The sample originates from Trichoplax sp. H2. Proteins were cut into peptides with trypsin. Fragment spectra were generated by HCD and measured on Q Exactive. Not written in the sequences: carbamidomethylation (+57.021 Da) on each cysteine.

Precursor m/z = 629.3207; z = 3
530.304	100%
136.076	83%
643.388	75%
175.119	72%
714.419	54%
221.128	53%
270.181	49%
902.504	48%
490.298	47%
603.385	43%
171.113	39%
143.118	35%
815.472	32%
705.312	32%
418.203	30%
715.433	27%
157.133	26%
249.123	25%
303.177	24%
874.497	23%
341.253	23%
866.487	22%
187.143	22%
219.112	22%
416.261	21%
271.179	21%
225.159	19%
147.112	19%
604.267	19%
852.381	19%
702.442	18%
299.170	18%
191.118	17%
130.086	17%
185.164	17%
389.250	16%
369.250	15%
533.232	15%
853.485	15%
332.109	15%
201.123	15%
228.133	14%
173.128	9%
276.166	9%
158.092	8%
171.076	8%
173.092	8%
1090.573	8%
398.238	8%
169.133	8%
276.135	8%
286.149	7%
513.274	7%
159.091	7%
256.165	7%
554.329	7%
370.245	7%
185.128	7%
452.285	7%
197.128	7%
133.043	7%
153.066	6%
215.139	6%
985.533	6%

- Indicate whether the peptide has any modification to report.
  No, none.

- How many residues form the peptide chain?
  17 residues.

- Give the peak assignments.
  175.119,y1
276.166,y2
389.250,y3
490.298,y4
603.385,y5
874.497,y8
249.123,b2
158.092,y1-17
985.533,y9-17
221.128,a2
133.043,C(cam) immonium

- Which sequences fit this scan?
  TFLGTCGFQGDVLTLTR
Match confidence: 0.99